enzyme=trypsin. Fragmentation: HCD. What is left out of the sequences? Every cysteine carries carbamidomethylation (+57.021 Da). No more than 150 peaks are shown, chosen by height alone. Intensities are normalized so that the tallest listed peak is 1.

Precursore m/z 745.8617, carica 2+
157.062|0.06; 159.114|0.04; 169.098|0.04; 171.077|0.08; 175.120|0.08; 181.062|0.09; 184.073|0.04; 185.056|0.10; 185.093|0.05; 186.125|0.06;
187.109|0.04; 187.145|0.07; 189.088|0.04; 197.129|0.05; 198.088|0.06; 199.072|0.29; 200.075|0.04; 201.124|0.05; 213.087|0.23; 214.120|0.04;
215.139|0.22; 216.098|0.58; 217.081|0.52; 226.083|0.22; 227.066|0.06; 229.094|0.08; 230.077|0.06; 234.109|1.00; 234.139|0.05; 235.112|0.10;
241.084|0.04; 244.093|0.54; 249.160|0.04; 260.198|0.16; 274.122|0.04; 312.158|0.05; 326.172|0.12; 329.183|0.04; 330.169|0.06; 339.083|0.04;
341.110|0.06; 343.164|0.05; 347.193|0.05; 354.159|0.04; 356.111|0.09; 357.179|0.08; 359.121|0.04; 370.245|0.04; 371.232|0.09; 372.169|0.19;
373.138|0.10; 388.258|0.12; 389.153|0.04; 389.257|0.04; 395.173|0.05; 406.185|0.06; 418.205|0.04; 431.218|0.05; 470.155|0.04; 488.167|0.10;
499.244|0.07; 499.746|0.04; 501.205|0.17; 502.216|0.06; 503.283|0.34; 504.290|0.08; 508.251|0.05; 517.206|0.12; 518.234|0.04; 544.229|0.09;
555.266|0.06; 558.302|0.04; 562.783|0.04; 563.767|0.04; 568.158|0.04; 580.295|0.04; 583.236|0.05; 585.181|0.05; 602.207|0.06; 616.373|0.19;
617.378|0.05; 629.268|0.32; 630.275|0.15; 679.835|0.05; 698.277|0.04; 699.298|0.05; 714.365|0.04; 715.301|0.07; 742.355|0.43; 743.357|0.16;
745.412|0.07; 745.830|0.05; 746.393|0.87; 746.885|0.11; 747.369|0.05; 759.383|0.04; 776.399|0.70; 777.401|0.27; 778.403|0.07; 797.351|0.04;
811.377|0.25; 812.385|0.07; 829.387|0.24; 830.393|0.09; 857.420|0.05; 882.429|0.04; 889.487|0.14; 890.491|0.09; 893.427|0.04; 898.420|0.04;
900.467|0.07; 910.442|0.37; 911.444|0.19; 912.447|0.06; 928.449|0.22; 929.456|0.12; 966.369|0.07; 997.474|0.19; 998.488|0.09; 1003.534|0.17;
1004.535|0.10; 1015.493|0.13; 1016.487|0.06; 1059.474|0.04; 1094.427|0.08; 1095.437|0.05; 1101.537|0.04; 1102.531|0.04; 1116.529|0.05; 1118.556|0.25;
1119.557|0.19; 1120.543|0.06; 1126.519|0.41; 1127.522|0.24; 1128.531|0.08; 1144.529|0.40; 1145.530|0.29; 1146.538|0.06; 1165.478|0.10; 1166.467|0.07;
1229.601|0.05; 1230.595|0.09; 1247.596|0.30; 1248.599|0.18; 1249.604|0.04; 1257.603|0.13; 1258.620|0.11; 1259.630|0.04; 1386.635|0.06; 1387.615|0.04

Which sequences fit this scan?
AYHEQLSVSEITN
How sure: 0.99
Other contenders: none in contention

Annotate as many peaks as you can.
234.11 -> y2, 216.10 -> y2-H2O, 217.08 -> y2-NH3, 742.36 -> b6, 1126.52 -> b10-H2O, 1144.53 -> b10, 910.44 -> b8-H2O, 629.27 -> b5, 1145.53 -> b10 isotope, 811.38 -> b7-H2O, 1127.52 -> b10-H2O isotope, 829.39 -> b7, 928.45 -> b8, 215.14 -> int IT, 911.44 -> b8-H2O isotope, 372.17 -> b3, 997.47 -> b9-H2O, 501.21 -> b4, 743.36 -> b6 isotope, 630.28 -> b5 isotope, 1257.60 -> b11, 1015.49 -> b9, 929.46 -> b8 isotope, 235.11 -> y2 isotope, 830.39 -> b7 isotope, 1128.53 -> b10-H2O 2nd isotope, 187.15 -> int IT-CO, 499.24 -> b9-H2O^2+, 812.39 -> b7-H2O isotope, 1146.54 -> b10 2nd isotope, 912.45 -> b8-H2O 2nd isotope, 330.17 -> y3-NH3, 406.19 -> b7-H2O^2+, 431.22 -> int SEIT, 508.25 -> b9^2+, 197.13 -> int IT-H2O, 201.12 -> int LS, 1116.53 -> a10, 347.19 -> y3, 679.84 -> b12^2+, 563.77 -> b10-H2O^2+, 499.75 -> b9-H2O^2+ isotope, 169.10 -> int SV-H2O, 1101.54 -> y10-H2O, 1102.53 -> y10-H2O isotope, 187.11 -> int SV, 329.18 -> y3-H2O, 354.16 -> b3-H2O, 159.11 -> int SV-CO

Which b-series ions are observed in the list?
b3, b4, b5, b6, b7, b8, b9, b10, b11 and b12.